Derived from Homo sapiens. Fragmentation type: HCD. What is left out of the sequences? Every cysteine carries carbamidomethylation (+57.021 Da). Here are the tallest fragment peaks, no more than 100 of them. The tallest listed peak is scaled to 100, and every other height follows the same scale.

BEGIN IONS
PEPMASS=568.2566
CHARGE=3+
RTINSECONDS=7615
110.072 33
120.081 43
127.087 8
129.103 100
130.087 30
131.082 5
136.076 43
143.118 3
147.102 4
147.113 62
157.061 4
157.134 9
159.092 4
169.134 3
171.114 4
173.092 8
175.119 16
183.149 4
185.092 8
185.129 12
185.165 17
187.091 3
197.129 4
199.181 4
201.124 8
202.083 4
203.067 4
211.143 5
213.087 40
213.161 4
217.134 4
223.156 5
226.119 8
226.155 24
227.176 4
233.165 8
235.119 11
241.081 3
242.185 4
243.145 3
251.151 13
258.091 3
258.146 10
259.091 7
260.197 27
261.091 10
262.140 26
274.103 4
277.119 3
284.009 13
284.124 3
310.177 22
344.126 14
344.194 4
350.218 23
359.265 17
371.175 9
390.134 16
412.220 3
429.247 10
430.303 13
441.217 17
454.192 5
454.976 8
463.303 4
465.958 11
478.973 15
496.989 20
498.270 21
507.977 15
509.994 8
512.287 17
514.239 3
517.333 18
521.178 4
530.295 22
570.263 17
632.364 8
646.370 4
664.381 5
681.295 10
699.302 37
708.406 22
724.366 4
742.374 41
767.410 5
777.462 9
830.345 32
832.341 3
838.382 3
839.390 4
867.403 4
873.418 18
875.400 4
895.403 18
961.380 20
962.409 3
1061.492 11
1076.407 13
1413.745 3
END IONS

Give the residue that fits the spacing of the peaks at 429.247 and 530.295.
The observed gap, 101.048, agrees with the residue mass of threonine (T), 101.048.

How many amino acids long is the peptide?
Peptide length = 14 residues.

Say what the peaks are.
129.103 is y1-H2O, 130.087 is y1-NH3, 136.076 is immonium Y, 147.113 is y1, 226.119 is b2-NH3, 243.145 is b2, 277.119 is y4-NH3^2, 310.177 is y2, 344.126 is PDM internal, 390.134 is MEE internal, 412.220 is b4-NH3, 429.247 is b4, 441.217 is y3, 512.287 is b5-H2O, 521.178 is MMEE internal, 530.295 is b5, 570.263 is y4, 681.295 is y5-H2O, 699.302 is y5, 724.366 is b7-H2O, 742.374 is b7, 830.345 is y6, 873.418 is b8, 961.380 is y7, 1076.407 is y8

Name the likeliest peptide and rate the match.
KNSVTPDMMEEMYK - firm

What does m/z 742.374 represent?
The m/z 742.374 peak is b7, meaning the first 7 residues (KNSVTPD), charge 1+.

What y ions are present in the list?
y1, y2, y3, y4, y5, y6, y7 and y8.